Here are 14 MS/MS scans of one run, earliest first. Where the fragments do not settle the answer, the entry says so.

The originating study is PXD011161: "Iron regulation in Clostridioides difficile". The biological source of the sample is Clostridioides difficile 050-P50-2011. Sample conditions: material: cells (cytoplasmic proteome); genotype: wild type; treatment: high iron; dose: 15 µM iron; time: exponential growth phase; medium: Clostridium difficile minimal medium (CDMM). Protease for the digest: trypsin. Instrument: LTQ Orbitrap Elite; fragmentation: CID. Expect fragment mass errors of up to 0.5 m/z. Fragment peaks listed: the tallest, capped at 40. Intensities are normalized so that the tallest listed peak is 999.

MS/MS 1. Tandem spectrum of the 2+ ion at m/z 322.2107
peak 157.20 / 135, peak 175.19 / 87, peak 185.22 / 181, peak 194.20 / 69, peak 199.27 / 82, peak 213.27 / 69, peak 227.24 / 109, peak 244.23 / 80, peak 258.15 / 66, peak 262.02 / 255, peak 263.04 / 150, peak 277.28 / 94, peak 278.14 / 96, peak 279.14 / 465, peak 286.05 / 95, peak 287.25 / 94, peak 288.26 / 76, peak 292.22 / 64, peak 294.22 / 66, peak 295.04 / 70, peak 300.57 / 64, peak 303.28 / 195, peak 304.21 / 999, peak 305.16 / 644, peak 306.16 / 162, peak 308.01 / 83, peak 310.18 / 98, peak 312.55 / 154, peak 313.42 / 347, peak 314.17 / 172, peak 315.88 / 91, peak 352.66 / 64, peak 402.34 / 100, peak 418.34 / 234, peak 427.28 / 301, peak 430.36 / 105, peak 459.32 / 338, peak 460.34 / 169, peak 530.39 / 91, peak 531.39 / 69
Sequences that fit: unassigned

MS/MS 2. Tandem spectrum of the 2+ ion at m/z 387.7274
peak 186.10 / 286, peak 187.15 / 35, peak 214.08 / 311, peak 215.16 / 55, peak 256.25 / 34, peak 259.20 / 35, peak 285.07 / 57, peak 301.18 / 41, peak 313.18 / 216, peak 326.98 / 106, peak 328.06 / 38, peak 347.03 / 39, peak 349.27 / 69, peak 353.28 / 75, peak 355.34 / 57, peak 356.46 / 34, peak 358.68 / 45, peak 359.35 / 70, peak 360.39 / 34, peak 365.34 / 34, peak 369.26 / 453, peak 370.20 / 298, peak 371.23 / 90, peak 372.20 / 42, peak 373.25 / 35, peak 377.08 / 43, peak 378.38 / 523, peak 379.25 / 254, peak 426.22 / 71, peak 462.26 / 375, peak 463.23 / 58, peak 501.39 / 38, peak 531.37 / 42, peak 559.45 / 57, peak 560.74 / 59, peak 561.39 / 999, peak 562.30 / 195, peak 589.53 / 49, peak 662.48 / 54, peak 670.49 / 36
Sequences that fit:
- NVVLSSR	35%
- something unlisted	65%
Ion assignments: y3 at 349.27; y4 at 462.26; y5 at 561.39; b2 at 214.08; b3 at 313.18; b4 at 426.22; a2 at 186.10; precursor-18^2 at 378.38; y4 13C at 463.23; y5 13C at 562.30

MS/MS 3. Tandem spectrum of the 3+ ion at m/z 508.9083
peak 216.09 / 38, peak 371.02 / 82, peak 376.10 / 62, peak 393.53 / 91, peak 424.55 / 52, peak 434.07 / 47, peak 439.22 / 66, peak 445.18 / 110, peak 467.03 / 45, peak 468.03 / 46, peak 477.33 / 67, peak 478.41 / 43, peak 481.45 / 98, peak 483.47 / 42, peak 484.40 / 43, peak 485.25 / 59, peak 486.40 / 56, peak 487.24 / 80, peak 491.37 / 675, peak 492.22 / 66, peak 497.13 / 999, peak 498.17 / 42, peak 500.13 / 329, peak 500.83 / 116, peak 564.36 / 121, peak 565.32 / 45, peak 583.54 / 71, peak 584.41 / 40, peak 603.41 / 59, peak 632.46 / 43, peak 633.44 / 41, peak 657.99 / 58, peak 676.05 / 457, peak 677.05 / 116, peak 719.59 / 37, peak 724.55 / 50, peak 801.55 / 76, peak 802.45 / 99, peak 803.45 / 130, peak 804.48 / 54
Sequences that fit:
- SSSDEKVDISTNSR	99%
Modifications: none
Ion assignments: y3 at 376.10; y4 at 477.33; y5 at 564.36; y13^2 at 719.59; b9^2 at 481.45; y12^2 or b13^2 at 676.05; y5 13C at 565.32

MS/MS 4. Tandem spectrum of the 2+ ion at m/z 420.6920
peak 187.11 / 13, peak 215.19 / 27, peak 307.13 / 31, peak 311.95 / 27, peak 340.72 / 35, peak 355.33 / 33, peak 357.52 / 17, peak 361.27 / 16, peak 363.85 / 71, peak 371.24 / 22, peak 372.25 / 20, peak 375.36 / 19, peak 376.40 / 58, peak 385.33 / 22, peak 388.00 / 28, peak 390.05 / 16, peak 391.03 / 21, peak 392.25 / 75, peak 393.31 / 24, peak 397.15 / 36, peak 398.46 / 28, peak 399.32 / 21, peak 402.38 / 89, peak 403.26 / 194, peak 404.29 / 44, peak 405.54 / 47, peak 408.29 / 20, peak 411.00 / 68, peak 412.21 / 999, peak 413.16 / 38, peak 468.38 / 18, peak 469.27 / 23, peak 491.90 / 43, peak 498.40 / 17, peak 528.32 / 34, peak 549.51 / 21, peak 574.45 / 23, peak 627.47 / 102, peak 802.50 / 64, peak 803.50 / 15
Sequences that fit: no peptide assigned

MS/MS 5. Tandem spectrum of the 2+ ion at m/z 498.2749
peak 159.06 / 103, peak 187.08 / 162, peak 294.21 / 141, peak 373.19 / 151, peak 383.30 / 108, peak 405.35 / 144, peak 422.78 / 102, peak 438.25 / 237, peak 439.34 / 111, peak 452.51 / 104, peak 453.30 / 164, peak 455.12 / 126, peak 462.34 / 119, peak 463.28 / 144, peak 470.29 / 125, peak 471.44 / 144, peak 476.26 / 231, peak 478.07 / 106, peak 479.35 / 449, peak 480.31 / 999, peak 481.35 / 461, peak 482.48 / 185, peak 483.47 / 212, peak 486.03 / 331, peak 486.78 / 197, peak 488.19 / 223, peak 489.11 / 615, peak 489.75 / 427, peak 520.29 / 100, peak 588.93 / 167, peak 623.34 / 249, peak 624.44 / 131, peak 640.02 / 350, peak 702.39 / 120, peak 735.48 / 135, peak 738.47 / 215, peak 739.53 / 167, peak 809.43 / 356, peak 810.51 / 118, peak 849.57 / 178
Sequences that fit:
- VSGYLSIEK	30%
- YESKLLDK	20%
- something unlisted	50%
More than one sequence is compatible with the scan.
Ion assignments (best match): y4 at 476.26; y7 at 809.43; y7^2 at 405.35; b2 at 187.08; b5 at 520.29; b8 at 849.57; b7-18 at 702.39; a2 at 159.06; precursor-18^2 at 489.11; y7 13C at 810.51

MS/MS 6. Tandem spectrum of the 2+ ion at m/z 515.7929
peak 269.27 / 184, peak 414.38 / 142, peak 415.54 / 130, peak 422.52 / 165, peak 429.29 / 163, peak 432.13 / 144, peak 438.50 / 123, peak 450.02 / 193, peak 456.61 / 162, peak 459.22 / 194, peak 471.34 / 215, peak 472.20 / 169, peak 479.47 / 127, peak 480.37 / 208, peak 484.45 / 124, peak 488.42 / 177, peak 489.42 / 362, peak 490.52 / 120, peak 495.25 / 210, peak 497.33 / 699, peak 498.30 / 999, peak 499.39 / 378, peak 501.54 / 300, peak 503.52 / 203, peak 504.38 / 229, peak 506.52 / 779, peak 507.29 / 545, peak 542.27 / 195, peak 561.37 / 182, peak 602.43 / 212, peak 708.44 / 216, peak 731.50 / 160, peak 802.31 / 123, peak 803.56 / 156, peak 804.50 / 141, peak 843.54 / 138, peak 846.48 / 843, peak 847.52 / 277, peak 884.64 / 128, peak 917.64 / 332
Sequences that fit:
- IADELTQLK	95%
Modifications: none
Ion assignments: y4 at 489.42; y5 at 602.43; y6 at 731.50; y7 at 846.48; y8 at 917.64; b4 at 429.29; b5 at 542.27; b8 at 884.64; y4-18 at 471.34; precursor-18^2 at 506.52; y4 13C at 490.52; y7 13C at 847.52

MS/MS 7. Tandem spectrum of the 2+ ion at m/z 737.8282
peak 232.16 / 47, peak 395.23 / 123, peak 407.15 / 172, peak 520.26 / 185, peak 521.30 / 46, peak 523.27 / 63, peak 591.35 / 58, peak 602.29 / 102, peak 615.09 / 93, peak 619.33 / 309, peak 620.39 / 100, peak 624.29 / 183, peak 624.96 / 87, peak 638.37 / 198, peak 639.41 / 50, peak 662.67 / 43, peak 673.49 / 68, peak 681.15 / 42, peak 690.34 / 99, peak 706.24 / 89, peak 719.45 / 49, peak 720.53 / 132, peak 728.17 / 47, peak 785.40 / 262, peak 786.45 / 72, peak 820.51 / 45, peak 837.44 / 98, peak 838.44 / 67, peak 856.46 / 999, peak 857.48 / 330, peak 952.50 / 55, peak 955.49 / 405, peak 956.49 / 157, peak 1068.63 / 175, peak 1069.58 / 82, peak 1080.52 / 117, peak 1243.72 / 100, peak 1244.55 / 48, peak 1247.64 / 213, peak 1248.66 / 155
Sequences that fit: no peptide assigned

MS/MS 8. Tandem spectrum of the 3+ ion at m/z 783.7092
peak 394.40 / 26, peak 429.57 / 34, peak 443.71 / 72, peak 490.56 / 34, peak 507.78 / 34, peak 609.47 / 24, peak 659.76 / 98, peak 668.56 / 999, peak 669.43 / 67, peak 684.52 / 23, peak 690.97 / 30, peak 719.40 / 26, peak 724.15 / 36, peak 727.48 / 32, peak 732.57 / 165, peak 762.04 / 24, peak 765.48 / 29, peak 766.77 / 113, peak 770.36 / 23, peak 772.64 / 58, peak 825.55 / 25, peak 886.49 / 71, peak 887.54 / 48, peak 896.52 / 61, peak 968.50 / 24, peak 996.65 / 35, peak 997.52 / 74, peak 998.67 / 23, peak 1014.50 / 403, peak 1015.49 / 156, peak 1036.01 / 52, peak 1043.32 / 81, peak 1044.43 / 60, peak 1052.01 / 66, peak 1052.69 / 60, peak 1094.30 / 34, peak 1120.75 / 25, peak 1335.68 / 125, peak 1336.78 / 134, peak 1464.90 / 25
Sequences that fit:
- M(+15.99)VPNTNNVQPGGNNSSLSFLDK	60%
- something unlisted	40%
Ion assignments: y5 at 609.47; y8 at 896.52; y13 at 1335.68; y13^2 at 668.56; y14^2 at 732.57; y20^2 at 1052.01; b8 at 886.49; b9 at 1014.50; b14^2 at 727.48; y20-18^2 at 1043.32; b7-17 at 770.36; b9-17 at 997.52; b15-18^2 at 762.04; y13-18^2 or y13-17^2 at 659.76; b8 13C at 887.54; b9-17 13C at 998.67; b9 13C at 1015.49

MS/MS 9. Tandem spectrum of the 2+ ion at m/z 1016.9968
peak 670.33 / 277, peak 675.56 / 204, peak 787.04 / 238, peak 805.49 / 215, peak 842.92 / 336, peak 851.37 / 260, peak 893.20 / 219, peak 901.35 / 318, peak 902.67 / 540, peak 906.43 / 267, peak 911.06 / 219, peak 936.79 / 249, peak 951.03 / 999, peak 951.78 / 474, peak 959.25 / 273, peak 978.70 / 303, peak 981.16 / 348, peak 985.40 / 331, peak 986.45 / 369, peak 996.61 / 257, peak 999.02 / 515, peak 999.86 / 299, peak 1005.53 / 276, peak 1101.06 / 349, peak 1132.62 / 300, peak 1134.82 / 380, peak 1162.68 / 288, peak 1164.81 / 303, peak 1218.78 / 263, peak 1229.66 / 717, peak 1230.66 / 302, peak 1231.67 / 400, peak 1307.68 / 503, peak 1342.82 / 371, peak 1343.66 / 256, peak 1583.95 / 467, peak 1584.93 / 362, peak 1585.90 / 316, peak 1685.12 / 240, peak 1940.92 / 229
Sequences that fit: unknown

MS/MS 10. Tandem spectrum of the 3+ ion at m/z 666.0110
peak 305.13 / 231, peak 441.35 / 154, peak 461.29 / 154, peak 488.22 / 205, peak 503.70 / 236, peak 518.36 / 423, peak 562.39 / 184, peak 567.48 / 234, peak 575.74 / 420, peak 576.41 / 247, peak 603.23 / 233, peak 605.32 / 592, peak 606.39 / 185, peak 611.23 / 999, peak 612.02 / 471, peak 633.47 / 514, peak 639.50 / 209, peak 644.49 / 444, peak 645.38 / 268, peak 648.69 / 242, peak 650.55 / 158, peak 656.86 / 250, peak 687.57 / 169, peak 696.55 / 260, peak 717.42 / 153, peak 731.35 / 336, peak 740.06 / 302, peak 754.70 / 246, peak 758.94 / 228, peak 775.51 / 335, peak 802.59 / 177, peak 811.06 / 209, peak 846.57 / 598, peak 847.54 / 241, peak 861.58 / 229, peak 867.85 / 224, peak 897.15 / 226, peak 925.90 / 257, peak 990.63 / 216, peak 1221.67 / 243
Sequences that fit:
- GNYQVM(+15.99)QSLIAIGSGGVTGK	90%
Modifications: oxidation on M6
Ion assignments: y3 at 305.13; y5 at 461.29; y6 at 518.36; y7 at 605.32; y9 at 775.51; y14^2 at 644.49; b5 at 562.39; b10^2 at 575.74; b11 at 1221.67; b11^2 at 611.23; b13^2 at 696.55; b14^2 at 740.06; b18^2 at 897.15; b19^2 at 925.90; b13-18^2 at 687.57; y10 or b17^2 at 846.57; y7 13C at 606.39

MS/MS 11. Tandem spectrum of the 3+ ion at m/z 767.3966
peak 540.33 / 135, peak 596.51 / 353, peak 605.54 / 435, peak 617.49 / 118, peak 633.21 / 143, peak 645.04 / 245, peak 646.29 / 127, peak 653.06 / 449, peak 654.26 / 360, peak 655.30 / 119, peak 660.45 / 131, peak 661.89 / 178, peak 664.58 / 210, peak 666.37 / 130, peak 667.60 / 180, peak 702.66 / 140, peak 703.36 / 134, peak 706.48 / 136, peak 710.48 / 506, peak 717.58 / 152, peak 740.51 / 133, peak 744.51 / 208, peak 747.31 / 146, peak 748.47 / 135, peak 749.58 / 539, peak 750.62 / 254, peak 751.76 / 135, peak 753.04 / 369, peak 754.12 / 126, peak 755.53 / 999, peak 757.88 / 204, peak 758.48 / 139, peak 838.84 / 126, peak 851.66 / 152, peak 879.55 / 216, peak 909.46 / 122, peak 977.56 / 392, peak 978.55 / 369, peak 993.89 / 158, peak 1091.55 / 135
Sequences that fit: no confident match

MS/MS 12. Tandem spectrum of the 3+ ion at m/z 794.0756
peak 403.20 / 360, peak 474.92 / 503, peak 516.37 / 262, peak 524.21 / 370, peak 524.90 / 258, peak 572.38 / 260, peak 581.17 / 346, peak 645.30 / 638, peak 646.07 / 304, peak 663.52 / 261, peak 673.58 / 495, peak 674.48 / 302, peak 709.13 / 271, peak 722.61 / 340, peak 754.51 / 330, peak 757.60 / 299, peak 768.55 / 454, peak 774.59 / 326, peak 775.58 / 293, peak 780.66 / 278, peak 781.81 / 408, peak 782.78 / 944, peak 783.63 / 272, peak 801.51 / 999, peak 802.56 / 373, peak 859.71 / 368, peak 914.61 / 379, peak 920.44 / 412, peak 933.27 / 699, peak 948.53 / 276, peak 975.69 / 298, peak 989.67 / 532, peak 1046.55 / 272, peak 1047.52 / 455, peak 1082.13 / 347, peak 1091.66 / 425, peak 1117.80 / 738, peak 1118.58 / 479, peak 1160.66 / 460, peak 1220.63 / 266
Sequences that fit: unidentified

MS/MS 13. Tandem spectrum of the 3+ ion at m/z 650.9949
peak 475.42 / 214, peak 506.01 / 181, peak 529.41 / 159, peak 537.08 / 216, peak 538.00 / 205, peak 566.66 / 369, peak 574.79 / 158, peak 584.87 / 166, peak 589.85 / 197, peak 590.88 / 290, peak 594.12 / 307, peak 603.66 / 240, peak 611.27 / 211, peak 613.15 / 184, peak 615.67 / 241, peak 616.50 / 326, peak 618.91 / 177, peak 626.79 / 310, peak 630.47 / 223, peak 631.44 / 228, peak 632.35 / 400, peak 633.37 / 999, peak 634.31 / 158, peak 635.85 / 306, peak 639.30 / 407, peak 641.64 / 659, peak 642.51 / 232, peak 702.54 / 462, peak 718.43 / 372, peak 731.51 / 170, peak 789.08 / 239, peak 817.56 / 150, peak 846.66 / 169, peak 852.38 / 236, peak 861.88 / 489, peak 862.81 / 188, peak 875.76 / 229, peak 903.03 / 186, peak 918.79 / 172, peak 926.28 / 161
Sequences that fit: no reliable match

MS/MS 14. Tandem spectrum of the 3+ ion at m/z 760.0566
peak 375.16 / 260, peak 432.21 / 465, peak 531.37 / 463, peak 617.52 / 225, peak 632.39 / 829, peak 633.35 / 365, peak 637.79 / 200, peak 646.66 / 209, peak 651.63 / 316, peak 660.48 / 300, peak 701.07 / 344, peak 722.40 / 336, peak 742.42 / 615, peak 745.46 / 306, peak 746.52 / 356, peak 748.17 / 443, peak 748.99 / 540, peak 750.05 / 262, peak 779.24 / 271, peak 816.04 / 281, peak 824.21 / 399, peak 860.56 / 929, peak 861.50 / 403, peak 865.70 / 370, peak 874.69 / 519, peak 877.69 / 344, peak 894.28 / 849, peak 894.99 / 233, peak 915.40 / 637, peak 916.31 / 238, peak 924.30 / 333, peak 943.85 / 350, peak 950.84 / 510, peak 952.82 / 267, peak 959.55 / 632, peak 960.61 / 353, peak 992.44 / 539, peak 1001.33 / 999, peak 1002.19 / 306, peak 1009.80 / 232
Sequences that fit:
- YAYVYVSILGGDEESTLTGLK	60%
- something unlisted	40%
Ion assignments: y5 at 531.37; y6 at 632.39; b8 at 959.55; b12^2 at 651.63; b15^2 at 824.21; b16^2 at 874.69; b19^2 at 1009.80; y13^2 or b5 at 660.48; y6 13C at 633.35; b8 13C at 960.61